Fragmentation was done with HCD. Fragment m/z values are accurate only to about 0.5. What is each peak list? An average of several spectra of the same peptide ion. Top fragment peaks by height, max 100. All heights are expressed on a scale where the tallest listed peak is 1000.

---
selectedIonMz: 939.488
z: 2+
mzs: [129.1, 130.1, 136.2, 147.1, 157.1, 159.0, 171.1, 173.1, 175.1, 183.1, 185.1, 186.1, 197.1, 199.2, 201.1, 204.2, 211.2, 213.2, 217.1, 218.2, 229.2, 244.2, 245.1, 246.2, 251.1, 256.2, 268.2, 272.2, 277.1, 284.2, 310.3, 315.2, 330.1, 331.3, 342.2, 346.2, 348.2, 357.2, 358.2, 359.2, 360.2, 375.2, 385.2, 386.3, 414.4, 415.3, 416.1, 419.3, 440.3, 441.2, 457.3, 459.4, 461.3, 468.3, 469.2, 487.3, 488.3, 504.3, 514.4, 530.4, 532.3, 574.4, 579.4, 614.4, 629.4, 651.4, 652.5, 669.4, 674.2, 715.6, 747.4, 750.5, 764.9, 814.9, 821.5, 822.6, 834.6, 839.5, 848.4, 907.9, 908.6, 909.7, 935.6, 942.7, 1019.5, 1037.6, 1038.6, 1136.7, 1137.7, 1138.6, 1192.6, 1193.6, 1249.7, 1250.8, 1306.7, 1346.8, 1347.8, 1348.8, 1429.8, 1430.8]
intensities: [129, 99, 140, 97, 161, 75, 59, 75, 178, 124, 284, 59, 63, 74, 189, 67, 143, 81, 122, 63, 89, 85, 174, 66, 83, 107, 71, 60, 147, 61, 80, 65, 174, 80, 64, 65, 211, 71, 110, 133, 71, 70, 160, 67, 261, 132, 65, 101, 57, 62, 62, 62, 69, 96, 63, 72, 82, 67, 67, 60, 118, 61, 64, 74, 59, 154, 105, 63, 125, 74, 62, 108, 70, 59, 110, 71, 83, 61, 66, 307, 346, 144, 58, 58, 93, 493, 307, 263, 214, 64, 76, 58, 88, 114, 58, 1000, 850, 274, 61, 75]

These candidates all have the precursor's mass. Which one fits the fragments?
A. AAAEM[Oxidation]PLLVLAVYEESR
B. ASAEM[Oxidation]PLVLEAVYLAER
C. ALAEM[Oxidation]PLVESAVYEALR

C
Matched fragment ions of the b and y series: 1 for A, 9 for B and 18 for C.

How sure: confident
What each peak is:
y12	1346.8
y12 iso1	1347.8
y9	1037.6
y8	908.6
y9 iso1	1038.6
b2	185.1
y10	1136.7
y10 iso1	1137.7
y1	175.1
a2 or y1-18	157.1
b4	385.2
y5	651.4
y8 iso1	909.7
imm. Y	136.2
y3	359.2
b5	532.3
y7	821.5
y6	750.5
b3	256.2
y9-18	1019.5
y11	1249.7
y4	488.3
a4	357.2
y7 iso1	822.6
b5-18	514.4
a5	504.3
y3-17	342.2
y13^2	747.4
b6	629.4